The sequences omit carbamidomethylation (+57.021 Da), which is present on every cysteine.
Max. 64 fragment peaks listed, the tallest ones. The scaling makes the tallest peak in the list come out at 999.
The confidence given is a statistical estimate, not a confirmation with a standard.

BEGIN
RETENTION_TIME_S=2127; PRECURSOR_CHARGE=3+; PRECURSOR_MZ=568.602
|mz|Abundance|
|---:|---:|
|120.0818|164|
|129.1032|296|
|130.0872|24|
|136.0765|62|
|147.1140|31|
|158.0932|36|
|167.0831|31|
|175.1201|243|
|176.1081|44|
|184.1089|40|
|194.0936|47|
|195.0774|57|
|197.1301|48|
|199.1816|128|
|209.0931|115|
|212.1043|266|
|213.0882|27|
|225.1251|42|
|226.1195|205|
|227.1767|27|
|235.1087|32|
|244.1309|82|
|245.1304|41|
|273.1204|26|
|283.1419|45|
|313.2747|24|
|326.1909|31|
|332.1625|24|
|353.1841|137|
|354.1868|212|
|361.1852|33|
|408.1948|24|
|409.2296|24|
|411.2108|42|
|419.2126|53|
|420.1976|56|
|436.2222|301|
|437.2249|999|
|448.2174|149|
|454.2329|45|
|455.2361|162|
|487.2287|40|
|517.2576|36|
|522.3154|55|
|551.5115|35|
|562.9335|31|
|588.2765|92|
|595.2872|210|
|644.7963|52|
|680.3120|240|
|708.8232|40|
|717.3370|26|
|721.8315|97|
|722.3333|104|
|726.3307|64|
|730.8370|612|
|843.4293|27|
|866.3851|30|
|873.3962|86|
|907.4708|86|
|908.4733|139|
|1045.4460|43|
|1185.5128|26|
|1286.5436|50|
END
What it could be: {"DKTASRGDFMFSADR": "99%"}
Modifications: none
Bond coverage: 10 of 14
Protein: Uracil phosphoribosyltransferase homolog (UPRT, Q96BW1)
Residues: 128-142
Measured neutral mass: 1702.784 Da
Fragment annotation: 120.0818 = immonium F; 158.0932 = y1-NH3; 175.1201 = y1; 226.1195 = b2-H2O; 244.1309 = b2; 273.1204 = y2-NH3; 361.1852 = y3; 448.2174 = y4; 595.2872 = y5; 644.7963 = y11^2+; 680.3120 = y12^2+; 721.8315 = y13-H2O^2+; 722.3333 = y13-H2O^2+ isotope; 726.3307 = y6; 730.8370 = y13^2+; 873.3962 = y7; 1045.4460 = y9

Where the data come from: Sample organism: Homo sapiens. Cleaved with trypsin. Ion dissociation was performed by HCD.